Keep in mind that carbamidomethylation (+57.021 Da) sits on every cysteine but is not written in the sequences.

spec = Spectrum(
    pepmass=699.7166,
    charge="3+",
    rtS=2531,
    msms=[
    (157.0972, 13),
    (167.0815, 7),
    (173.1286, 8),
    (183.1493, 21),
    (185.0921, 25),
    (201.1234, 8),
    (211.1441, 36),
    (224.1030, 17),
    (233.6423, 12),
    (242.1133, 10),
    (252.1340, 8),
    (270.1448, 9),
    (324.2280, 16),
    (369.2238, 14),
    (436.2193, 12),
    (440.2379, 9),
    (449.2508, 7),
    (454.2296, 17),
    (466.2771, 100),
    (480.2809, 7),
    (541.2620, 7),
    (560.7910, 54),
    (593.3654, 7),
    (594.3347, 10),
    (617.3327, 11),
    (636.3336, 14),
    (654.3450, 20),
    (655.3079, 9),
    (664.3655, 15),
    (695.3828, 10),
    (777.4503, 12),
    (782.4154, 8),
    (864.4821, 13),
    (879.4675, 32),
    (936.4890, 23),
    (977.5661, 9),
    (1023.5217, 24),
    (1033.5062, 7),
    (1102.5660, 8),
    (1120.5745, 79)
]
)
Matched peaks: y4 466.2771, y11 1120.5745, y11²⁺ 560.7910, int. PI 211.1441, y8 879.4675, int. SP 185.0921, y10 1023.5217, y9 936.4890, int. PI-CO 183.1493, b7 654.3450, int. PSG-H2O 224.1030, int. PSPTA 454.2296, int. PIL 324.2280, y3 369.2238, b7-H2O 636.3336, int. SP-CO 157.0972, b9 864.4821, y4²⁺ 233.6423, y12²⁺ 617.3327, y5 594.3347, y6 695.3828, int. PSG 242.1133, y8²⁺ 440.2379, b10 977.5661, int. PTA 270.1448, b2 201.1234, int. PTA-H2O 252.1340, a2 173.1286, y7 782.4154, y11-H2O 1102.5660, int. SP-H2O 167.0815, int. PTAPIL 593.3654, y4-NH3 449.2508, int. PTAPI 480.2809
Rank 1: LSPSPTAPILPSGPSTQPPPR
Posterior probability: 99%
Other possibilities: none found
Mass error: +0.7 ppm
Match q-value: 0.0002
Observed mass: 2096.128 Da

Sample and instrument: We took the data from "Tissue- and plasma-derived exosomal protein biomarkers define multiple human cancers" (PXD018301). The study's record names Homo sapiens and Mus musculus. The study profiles the proteome of exosomes and exomeres from cancer cell lines, tissue explants, plasma and other bodily fluids to find pan-exosome markers and cancer-specific exosomal protein biomarkers. Protease for the digest: trypsin. Fragmentation was carried out by HCD.